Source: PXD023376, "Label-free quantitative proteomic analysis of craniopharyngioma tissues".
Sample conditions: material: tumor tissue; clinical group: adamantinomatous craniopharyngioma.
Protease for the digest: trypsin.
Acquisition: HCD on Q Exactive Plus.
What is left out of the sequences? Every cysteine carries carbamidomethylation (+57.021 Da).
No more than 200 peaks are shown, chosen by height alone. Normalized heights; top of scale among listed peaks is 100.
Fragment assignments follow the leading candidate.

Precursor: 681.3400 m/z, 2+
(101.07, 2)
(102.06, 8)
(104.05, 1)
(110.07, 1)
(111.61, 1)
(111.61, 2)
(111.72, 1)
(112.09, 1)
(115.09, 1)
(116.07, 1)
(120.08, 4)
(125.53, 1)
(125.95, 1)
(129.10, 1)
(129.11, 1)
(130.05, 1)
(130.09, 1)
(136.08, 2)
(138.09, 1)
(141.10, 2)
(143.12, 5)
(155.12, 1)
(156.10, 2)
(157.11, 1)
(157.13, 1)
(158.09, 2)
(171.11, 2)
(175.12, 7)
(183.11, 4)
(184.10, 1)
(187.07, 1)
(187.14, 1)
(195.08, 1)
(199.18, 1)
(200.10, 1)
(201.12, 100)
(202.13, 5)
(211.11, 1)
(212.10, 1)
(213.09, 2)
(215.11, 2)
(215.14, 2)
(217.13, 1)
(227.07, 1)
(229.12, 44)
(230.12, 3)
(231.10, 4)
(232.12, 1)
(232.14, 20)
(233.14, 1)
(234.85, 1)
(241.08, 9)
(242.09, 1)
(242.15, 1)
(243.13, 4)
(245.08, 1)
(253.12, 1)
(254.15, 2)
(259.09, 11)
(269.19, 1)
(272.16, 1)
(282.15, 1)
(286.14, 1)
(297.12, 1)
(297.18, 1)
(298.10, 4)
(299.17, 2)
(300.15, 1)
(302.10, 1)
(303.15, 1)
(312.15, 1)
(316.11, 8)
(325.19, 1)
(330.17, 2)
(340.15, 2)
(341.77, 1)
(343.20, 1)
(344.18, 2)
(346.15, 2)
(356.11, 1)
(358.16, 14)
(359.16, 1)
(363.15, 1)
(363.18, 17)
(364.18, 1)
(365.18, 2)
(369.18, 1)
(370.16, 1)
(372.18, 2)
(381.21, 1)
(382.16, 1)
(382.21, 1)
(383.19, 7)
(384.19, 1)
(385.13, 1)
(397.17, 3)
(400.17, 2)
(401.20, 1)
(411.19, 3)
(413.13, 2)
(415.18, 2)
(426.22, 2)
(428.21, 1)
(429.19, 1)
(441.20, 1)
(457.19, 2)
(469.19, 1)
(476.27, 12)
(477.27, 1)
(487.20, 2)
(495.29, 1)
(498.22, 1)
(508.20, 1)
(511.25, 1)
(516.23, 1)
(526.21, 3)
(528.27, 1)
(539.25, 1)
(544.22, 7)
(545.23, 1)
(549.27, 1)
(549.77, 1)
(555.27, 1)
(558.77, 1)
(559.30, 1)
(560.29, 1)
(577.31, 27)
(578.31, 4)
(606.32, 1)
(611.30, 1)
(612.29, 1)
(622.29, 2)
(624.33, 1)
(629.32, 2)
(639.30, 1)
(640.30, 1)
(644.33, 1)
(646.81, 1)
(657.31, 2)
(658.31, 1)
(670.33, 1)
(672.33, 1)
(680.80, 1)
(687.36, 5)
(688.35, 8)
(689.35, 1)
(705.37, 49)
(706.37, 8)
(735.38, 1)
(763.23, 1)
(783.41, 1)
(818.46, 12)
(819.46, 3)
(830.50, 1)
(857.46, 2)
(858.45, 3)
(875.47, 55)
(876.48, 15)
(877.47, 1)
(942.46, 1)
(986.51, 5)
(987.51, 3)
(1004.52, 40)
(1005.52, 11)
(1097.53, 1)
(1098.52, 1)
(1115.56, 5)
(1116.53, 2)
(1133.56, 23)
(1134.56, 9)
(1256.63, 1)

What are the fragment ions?
y1 +R = 175.12 | y2 +G = 232.14 | y3 +M = 363.18 | y4 +L = 476.27 | y5 +T = 577.31 | y6 +Q = 705.37 | y7 +I = 818.46 | y8 +G = 875.47 | y9 +E = 1004.52 | y10 +E = 1133.56 | b2 +DL = 229.12 | b3 +E = 358.16 | b4 +E = 487.20 | b5 +G = 544.22 | b6 +I = 657.31 | y1-H2O = 157.11 | y1-NH3 = 158.09 | y2-NH3 = 215.11 | y3-NH3 = 346.15 | y5-H2O = 559.30 | y6-H2O = 687.36 | y6-NH3 = 688.35 | y6-H2O^2 = 344.18 | y8-H2O = 857.46 | y8-NH3 = 858.45 | y9-H2O = 986.51 | y10-H2O = 1115.56 | y10-NH3 = 1116.53 | y10-NH3^2 = 558.77 | b2-H2O = 211.11 | b3-H2O = 340.15 | b4-H2O = 469.19 | b5-H2O = 526.21 | b6-H2O = 639.30 | a2 = 201.12 | a3 = 330.17 | a5 = 516.23 | a6 = 629.32 | p-H2O^2 = 672.33 | internal GI-CO = 143.12 | internal GI = 171.11 | internal EG = 187.07 | internal TL-CO = 187.14 | internal TL = 215.14 | internal EE-CO = 231.10 | internal EE-H2O = 241.08 | internal IQ = 242.15 | internal LE = 243.13 | internal EE = 259.09 | internal EGI-H2O = 282.15 | internal EEG-H2O = 298.10 | internal GIQ = 299.17 | internal EGI = 300.15 | internal EEG = 316.11 | internal IQT-H2O = 325.19 | internal IQT = 343.20 | internal LEE = 372.18 | internal EGIQ = 428.21 | internal LEEG = 429.19 | imm. Q = 101.07 | imm. E = 102.06 | imm. M = 104.05 | imm. R-NH3 = 112.09 | imm. R = 129.11 | a2 isotope = 202.13 | b2 isotope = 230.12 | y2 isotope = 233.14 | internal EE-H2O isotope = 242.09 | b3 isotope = 359.16 | y3 isotope = 364.18 | y4 isotope = 477.27 | b5 isotope = 545.23 | y5 isotope = 578.31 | b6 isotope = 658.31 | y6-NH3 isotope = 689.35 | y6 isotope = 706.37 | y7 isotope = 819.46 | y8 isotope = 876.48 | y8 2nd isotope = 877.47 | y9-H2O isotope = 987.51 | y9 isotope = 1005.52 | y10 isotope = 1134.56

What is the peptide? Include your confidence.
#1 DLEEGIQTLMGR - 99%

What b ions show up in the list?
b2, b3, b4, b5 and b6.

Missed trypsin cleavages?
No site was missed.

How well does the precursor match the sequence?
theoretical_mz=681.3401; error=-0.2 ppm.